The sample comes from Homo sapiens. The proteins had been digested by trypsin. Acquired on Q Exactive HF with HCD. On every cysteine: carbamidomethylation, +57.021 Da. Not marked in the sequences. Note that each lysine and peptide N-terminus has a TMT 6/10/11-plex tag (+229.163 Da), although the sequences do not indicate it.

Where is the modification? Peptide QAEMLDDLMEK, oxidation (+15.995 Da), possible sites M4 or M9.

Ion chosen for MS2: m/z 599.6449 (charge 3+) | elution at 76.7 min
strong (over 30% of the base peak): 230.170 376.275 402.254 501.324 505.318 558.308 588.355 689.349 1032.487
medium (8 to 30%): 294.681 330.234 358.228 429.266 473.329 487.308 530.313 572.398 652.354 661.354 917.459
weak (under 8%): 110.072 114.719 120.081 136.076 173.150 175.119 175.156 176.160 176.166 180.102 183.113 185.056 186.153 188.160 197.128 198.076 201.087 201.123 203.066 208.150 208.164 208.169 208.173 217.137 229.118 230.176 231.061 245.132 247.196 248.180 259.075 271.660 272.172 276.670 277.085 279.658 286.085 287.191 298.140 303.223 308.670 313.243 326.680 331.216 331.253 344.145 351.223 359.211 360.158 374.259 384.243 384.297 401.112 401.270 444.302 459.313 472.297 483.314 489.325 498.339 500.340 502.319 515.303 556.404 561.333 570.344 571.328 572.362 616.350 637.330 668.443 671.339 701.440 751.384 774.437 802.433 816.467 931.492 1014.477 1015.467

The site is M9: QAEMLDDLM[Oxidation]EK. On the basis of y3+ at 652.354, b4+ at 689.349 and b7+ at 1032.487, the site that fits is M9, not M4.

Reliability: 0.99
Annotation: y1+ +K at 376.275, y2+ +E at 505.318, y3+ +M[Oxidation] at 652.354, y3++ at 326.680, b1+ +Q at 358.228, b2+ +A at 429.266, b3+ +E at 558.308, b4+ +M at 689.349, b5+ +L at 802.433, b6+ +D at 917.459, b7+ +D at 1032.487, y2-H2O+ at 487.308, y3-CH4SO+ at 588.355, y3-CH4SO++ at 294.681, y4-CH4SO+ at 701.440, y5-CH4SO+ at 816.467, y6-CH4SO+ at 931.492, b4-H2O+ at 671.339, b7-H2O+ at 1014.477, b7-NH3+ at 1015.467, a1+ at 330.234, a2+ at 401.270, a3+ at 530.313, a4+ at 661.354, a5+ at 774.437, internal AE at 201.087, internal LD-CO at 201.123, internal DD-CO at 203.066, internal ML-CO at 217.137, internal LD at 229.118, internal DD at 231.061, internal ML at 245.132, internal M[Oxidation]E-H2O at 259.075, internal M[Oxidation]E at 277.085, internal LDD at 344.145, internal MLD at 360.158, cleaved tag at 230.170